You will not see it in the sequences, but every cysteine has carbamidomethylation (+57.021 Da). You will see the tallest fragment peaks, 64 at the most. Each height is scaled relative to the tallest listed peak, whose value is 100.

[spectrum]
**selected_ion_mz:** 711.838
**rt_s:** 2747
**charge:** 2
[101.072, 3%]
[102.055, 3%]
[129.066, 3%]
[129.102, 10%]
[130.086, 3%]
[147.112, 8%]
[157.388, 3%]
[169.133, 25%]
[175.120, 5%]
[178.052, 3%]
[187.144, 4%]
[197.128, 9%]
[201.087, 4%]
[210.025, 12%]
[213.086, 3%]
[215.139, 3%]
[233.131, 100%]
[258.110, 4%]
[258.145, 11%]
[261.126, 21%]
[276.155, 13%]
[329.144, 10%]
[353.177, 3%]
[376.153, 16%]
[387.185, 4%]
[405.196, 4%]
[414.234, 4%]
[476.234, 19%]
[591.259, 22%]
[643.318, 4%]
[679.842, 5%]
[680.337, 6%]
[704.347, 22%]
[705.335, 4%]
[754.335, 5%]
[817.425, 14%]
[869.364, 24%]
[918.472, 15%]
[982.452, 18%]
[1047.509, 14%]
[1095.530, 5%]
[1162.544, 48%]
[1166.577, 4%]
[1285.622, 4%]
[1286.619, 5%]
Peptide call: M(ox)IDETLLDAEEK (confidence 0.99)
Mods: oxidation on M1
Molecular formula: C59H99N13O25S
Theoretical neutral mass: 1421.6596 Da
Intensity explained: 70%
Bonds covered: 10 of 11
Taxon: Amycolatopsis mediterranei
Order not shown by the fragments: M1-I2
Fragment annotation: 147.112 y1 +K, 276.155 y2 +E, 405.196 y3 +E, 476.234 y4 +A, 591.259 y5 +D, 704.347 y6 +L, 817.425 y7 +L, 918.472 y8 +T, 1047.509 y9 +E, 1162.544 y10 +D, 261.126 b2 +M(ox)I, 376.153 b3 +D, 129.102 y1-H2O, 130.086 y1-NH3, 258.145 y2-H2O, 387.185 y3-H2O, 197.128 b2-CH4SO, 233.131 a2, 187.144 int(TL-CO), 201.087 int(AE), 215.139 int(TL), 102.055 immonium E

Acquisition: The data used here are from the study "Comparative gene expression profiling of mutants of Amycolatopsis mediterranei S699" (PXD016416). The biological material was derived from Amycolatopsis mediterranei S699. The sample: material: cells. Digestion protease: trypsin. MS used: Q Exactive.